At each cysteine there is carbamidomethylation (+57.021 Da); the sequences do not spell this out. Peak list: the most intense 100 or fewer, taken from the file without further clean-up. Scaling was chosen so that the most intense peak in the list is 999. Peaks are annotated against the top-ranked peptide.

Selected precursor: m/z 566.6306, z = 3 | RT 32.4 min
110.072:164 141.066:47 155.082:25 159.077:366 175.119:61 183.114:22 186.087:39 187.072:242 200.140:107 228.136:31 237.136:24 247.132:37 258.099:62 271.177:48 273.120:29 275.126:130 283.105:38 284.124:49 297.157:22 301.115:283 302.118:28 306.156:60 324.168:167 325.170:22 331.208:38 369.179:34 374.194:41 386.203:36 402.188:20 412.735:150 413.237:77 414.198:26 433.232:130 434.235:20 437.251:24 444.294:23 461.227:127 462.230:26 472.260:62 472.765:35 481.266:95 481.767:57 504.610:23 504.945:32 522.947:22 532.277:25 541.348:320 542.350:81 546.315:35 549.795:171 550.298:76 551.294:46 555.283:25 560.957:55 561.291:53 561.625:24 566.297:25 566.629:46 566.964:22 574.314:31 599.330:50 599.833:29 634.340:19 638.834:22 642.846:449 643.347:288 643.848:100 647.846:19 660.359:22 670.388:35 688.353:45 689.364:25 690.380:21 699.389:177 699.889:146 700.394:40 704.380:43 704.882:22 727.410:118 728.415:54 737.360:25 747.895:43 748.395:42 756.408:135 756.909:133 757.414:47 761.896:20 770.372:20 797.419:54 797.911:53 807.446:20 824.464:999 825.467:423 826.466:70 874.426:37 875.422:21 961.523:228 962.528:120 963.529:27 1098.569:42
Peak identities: 175.119 [y1 +R]; 331.208 [y3 +GV]; 444.294 [y4 +L]; 541.348 [y5 +P]; 271.177 [y5++]; 670.388 [y6 +E]; 727.410 [y7 +G]; 824.464 [y8 +P]; 412.735 [y8++]; 961.523 [y9 +H]; 481.266 [y9++]; 549.795 [y10++ +H]; 599.330 [y11++ +V]; 642.846 [y12++ +S]; 699.389 [y13++ +I]; 756.408 [y14++ +N]; 504.610 [y14+++]; 187.072 [b2 +DA]; 301.115 [b3 +N]; 414.198 [b4 +I]; 737.360 [b7 +SVH]; 874.426 [b8 +H]; 807.446 [y8-NH3]; 472.260 [y9-H2O++]; 690.380 [y13-H2O++]; 747.895 [y14-NH3++]; 283.105 [b3-H2O]; 159.077 [a2]; 273.120 [a3]; 386.203 [a4]; 560.957 [p-NH3+++]; 566.629 [p+++]; 155.082 [PG internal]; 186.087 [AN internal]; 200.140 [NI-CO internal]; 228.136 [NI internal]; 237.136 [VH internal]; 247.132 [HH-CO internal]; 275.126 [HH internal]; 284.124 [PGE internal]; 306.156 [SVH-H2O internal]; 324.168 [SVH internal]; 374.194 [VHH internal]; 437.251 [ISVH internal]; 461.227 [SVHH internal]; 110.072 [imm(H)]; 302.118 [b3 isotope]; 325.170 [SVH internal isotope]; 413.237 [y8++ isotope]; 462.230 [SVHH internal isotope]; 472.765 [y9-H2O++ isotope]; 481.767 [y9++ isotope]; 504.945 [y14+++ isotope]; 542.350 [y5 isotope]; 550.298 [y10++ isotope]; 561.291 [p-NH3+++ isotope]; 561.625 [p-NH3+++ 2nd isotope]; 566.964 [p+++ isotope]; 599.833 [y11++ isotope]; 643.347 [y12++ isotope]; 643.848 [y12++ 2nd isotope]; 699.889 [y13++ isotope]; 700.394 [y13++ 2nd isotope]; 728.415 [y7 isotope]; 748.395 [y14-NH3++ isotope]; 756.909 [y14++ isotope]; 757.414 [y14++ 2nd isotope]; 825.467 [y8 isotope]; 826.466 [y8 2nd isotope]; 875.422 [b8 isotope]; 962.528 [y9 isotope]; 963.529 [y9 2nd isotope]
Peptide call: DANISVHHPGEPLGVR
Match confidence: 0.99
Other contenders: n/a
Precursor error: +3.2 ppm; Intensity explained: 89%; Organism: Homo sapiens; Stretches of unproven order: D1-A2, G14-V15

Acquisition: Organism: Homo sapiens. Fragmentation by HCD.